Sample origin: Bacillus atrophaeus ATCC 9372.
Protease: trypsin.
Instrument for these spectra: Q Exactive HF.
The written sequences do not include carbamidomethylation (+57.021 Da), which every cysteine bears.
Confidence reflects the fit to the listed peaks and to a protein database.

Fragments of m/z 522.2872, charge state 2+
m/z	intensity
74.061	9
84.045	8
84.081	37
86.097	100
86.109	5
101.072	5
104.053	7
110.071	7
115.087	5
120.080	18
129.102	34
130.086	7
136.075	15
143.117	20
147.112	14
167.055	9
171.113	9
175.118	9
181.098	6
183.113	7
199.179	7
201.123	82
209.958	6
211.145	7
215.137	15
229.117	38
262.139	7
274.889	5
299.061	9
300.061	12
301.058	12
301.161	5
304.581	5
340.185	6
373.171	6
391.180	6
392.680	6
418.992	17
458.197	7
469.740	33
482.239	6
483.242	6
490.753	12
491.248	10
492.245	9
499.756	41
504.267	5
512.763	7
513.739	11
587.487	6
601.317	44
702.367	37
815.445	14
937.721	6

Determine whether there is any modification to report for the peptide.
Nope.

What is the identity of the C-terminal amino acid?
Lysine, i.e. K.

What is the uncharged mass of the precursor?
Computed: 1042.560 Da. Method: (m/z − 1.00728) × 2.

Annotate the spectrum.
y1 at 147.112 | y2 at 262.139 | y3 at 391.180 | y4 at 504.267 | y5 at 601.317 | y5++ at 301.161 | y6 at 702.367 | y7 at 815.445 | b2 at 229.117 | y1-H2O at 129.102 | y1-NH3 at 130.086 | y3-H2O at 373.171 | a2 at 201.123 | int. PL at 211.145 | int. IT at 215.137 | int. PLE at 340.185 | imm(T) at 74.061 | imm(E-H2O) at 84.045 | imm(K-NH3) at 84.081 | imm(L/I) at 86.097

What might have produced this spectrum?
1. DLITPLEDK, probability 99%

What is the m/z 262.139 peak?
m/z 262.139 = y2; the last 2 residues (DK), charge 1+.

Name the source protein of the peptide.
Riboflavin biosynthesis protein (BATR1942_06140, A0ABM5LWB9), residues 73 to 81.